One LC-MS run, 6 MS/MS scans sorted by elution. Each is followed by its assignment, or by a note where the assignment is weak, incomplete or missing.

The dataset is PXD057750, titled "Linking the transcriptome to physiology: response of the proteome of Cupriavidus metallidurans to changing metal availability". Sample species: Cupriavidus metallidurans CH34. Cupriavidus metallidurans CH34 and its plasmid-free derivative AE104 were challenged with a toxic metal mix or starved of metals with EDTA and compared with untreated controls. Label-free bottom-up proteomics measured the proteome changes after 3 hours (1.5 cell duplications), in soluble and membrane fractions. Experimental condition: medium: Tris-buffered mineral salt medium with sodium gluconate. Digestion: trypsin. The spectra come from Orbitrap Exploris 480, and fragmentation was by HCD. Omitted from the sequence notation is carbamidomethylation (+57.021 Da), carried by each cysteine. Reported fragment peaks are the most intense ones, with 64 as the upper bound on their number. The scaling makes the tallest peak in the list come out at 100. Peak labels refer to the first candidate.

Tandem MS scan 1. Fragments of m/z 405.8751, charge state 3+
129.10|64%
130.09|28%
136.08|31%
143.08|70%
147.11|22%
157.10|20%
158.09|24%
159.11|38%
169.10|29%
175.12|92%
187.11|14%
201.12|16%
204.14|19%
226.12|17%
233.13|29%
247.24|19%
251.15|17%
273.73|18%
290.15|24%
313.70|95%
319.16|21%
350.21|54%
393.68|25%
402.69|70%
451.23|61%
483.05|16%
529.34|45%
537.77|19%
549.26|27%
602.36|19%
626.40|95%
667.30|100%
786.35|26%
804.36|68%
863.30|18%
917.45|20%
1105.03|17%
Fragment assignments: 175.12: y1, 451.23: y3, 226.12: y3++, 667.30: y5, 804.36: y6, 402.69: y6++, 917.45: y7, 143.08: b2, 158.09: y1-NH3, 786.35: y6-H2O, 393.68: y6-H2O++, 129.10: int GV-CO, 157.10: int GV, 251.15: int IH
Proposed sequence: AAGVIHTDFER (high)
Mods: none
Precursor error: -0.8 ppm
Intensity explained: 49%
Bond coverage: 6 of 10
Protein: Ribosome-binding ATPase YchF (ychF, Q1LIG1)
Protein positions: 304-314
Residues whose order the peaks leave open: G3-V4, T7-D8, F9-E10

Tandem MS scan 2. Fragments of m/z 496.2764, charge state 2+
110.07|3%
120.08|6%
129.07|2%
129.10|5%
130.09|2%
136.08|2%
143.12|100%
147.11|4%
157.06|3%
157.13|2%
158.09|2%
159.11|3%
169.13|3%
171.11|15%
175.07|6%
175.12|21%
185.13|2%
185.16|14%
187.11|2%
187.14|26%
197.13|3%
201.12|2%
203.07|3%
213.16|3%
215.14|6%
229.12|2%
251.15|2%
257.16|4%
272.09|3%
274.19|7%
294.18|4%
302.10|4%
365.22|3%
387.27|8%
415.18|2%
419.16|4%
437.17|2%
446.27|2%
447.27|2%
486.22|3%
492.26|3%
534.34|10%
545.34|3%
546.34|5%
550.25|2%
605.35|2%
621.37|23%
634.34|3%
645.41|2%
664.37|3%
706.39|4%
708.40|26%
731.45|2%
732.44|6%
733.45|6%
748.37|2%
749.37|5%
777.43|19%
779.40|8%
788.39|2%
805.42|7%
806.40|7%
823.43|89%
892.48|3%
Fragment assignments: 147.11: y1, 294.18: y2, 365.22: y3, 664.37: y6, 779.40: y7, 892.48: y8, 213.16: b2, 129.10: y1-H2O, 130.09: y1-NH3, 185.16: a2, 120.08: immonium F
Proposed sequence: VLDGELAFK (fairly high)
Mods: none
Precursor error: -0.4 ppm
Intensity explained: 10%
Bond coverage: 6 of 8
Protein: Alanine--tRNA ligase (alaS, Q1LQ59)
Protein positions: 388-396
Residues whose order the peaks leave open: G4-L6
Probably mixed in: TIATLMSVR (2+, m/z 496.28): 175.12: y1, 215.14: b2, 274.19: y2, 492.26: y4, 605.35: y5, 706.39: y6, 777.43: y7

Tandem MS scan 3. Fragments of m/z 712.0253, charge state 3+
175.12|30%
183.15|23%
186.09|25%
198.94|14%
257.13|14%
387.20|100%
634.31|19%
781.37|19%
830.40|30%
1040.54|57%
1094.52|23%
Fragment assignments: 175.12: y1, 387.20: y3, 830.40: y7, 1040.54: y9, 1094.52: b10, 186.09: int GQ, 257.13: int QQ
Proposed sequence: KAVGDYFGQQPLTNLDPDR (fairly high)
Mods: none
Precursor error: +2.3 ppm
Intensity explained: 79%
Bond coverage: 4 of 18
Protein: Chaperone protein HscA homolog (hscA, Q1LPL1)
Protein positions: 349-367
Residues whose order the peaks leave open: K1-Q10, P11-L12, T13-D16, P17-D18

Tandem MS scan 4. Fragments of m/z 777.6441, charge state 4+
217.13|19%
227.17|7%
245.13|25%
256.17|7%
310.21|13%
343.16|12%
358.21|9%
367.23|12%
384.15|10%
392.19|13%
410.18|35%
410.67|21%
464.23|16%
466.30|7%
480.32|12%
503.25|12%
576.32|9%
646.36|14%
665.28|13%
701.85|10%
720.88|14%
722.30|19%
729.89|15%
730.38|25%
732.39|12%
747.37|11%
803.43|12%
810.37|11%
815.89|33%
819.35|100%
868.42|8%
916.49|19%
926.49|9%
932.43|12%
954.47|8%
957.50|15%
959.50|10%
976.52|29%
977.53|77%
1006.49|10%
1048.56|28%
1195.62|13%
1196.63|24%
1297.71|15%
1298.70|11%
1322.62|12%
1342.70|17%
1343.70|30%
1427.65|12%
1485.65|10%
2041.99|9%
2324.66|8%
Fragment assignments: 665.28: y6, 722.30: y7, 819.35: y8, 410.18: y8++, 932.43: y9, 480.32: b5, 957.50: b19++, 1297.71: b13-H2O, 1298.70: b13-NH3, 256.17: int GVV, 310.21: int IPV, 367.23: int GIPV
Proposed sequence: LGIPVIGVVDTNHSPEGIDYVIPGNDDSSK (low)

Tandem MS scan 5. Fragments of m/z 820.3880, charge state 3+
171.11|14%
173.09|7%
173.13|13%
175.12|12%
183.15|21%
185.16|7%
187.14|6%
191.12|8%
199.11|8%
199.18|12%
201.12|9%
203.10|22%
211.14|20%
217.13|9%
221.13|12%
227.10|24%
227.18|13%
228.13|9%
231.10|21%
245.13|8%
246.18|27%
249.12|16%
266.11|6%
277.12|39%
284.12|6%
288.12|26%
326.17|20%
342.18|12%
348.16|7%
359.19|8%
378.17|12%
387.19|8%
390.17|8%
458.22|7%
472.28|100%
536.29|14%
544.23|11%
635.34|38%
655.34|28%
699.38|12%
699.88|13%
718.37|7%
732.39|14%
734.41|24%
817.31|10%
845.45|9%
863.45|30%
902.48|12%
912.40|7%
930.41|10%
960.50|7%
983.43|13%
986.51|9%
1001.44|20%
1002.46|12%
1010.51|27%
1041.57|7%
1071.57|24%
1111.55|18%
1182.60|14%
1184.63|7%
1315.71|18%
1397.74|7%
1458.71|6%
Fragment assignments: 246.18: y2, 472.28: y4, 635.34: y5, 734.41: y6, 863.45: y7, 1010.51: y8, 1111.55: y9, 1182.60: y10, 1458.71: y12, 231.10: b2, 288.12: b3, 387.19: b4, 458.22: b5, 817.31: b8, 930.41: b9, 1001.44: b10, 359.19: y6-NH3++, 845.45: y7-H2O, 912.40: b9-H2O, 983.43: b10-H2O, 203.10: a2, 171.11: int VA, 173.09: int AT, 199.11: int PE-CO, 221.13: int TF-CO, 227.10: int PE, 228.13: int GVA, 249.12: int TF, 277.12: int FE, 326.17: int PEV, 348.16: int AFE, 378.17: int TFE, 390.17: int YPE
Proposed sequence: TEGVADDELAFEATFEVYPEVK (high)
Mods: none
Precursor error: -0.2 ppm
Intensity explained: 63%
Bond coverage: 15 of 21
Protein: Trigger factor (tig, Q1LM61)
Protein positions: 96-117
Residues whose order the peaks leave open: T1-E2, D6-E8, F11-E12, P19-E20, V21-K22

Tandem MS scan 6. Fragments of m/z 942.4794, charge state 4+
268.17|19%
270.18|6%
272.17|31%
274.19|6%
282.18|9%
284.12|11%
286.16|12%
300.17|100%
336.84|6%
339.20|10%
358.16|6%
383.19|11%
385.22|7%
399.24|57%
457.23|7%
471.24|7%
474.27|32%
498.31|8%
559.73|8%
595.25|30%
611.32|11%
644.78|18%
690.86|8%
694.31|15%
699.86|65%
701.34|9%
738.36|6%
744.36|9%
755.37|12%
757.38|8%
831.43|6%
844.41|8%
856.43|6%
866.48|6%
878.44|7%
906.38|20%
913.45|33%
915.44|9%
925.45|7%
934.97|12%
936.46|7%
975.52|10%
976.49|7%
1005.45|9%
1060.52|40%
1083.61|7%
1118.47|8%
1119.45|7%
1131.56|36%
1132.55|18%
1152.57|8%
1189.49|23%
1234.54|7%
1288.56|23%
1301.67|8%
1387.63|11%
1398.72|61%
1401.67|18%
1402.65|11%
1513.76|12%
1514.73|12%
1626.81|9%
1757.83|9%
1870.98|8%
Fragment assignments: 474.27: y4, 611.32: y5, 755.37: y7, 856.43: y8, 913.45: y9, 457.23: y9++, 1060.52: y10, 1131.56: y11, 1301.67: y13, 1398.72: y14, 699.86: y14++, 1513.76: y15, 757.38: y15++, 1626.81: y16, 878.44: y17++, 934.97: y18++, 300.17: b2, 399.24: b3, 498.31: b4, 738.36: y7-NH3, 690.86: y14-H2O++, 272.17: a2, 268.17: int PGL, 284.12: int DAP, 286.16: int WV, 339.20: int PGLA, 358.16: int ELD, 383.19: int PDAV, 471.24: int LELD
Proposed sequence: IWVVPSWHDAPDPDAVILELDPGLAFGTGSHPTTR (fairly high)
Mods: none
Precursor error: +2.5 ppm
Intensity explained: 63%
Bond coverage: 16 of 34
Protein: Ribosomal protein L11 methyltransferase (prmA, Q1LIT8)
Protein positions: 119-153
Residues whose order the peaks leave open: I1-W2, P5-I17, G23-L24, G29-S30, P32-R35